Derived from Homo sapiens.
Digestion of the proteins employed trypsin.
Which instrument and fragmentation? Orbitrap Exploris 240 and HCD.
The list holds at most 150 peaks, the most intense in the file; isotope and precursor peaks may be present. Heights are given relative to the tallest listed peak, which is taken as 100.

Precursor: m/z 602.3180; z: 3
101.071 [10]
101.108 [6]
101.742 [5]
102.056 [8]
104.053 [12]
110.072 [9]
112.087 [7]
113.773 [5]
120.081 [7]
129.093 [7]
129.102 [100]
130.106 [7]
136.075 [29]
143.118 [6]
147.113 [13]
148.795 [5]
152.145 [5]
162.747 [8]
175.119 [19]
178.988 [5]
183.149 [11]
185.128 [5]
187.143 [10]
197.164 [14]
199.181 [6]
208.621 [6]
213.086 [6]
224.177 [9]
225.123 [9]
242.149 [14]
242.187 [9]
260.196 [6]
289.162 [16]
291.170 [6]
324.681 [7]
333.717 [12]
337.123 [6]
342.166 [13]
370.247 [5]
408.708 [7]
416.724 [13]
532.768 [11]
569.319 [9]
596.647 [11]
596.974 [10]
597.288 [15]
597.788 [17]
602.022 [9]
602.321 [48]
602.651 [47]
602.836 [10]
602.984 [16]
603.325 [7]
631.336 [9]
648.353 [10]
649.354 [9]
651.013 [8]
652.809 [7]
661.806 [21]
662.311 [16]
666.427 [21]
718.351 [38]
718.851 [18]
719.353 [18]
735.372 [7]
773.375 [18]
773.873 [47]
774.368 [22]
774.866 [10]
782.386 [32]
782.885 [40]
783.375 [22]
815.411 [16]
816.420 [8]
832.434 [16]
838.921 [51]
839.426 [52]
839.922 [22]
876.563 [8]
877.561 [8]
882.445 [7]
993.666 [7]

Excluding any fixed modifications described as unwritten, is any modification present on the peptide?
No modification to report.

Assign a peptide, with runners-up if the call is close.
KLQLEETMPSPYGRR (prob. 99%)

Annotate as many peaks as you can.
101.07 is Imm-Q, 101.11 is a1, 102.06 is Imm-E, 104.05 is Imm-M, 112.09 is Imm-R-NH3, 136.08 is Imm-Y, 175.12 is y1, 224.18 is b2-H2O, 242.15 is int(LQ), 242.19 is b2, 324.68 is y5++, 370.25 is b3, 416.72 is y7++, 532.77 is y9++, 597.29 is y10++, 597.79 is y10++ isotope, 648.35 is y5, 652.81 is y11-H2O++, 661.81 is y11++, 662.31 is y11++ isotope, 718.35 is y12++, 718.85 is y12++ isotope, 719.35 is y12++ 2nd isotope, 773.38 is y13-H2O++, 773.87 is y13-NH3++, 774.37 is y13-NH3++ isotope, 774.87 is y13-NH3++ 2nd isotope, 782.39 is y13++, 782.89 is y13++ isotope, 815.41 is y7-NH3, 816.42 is y7-NH3 isotope, 832.43 is y7, 838.92 is y14++, 839.43 is y14++ isotope, 839.92 is y14++ 2nd isotope

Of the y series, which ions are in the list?
y1, y5, y7, y9, y10, y11, y12, y13 and y14.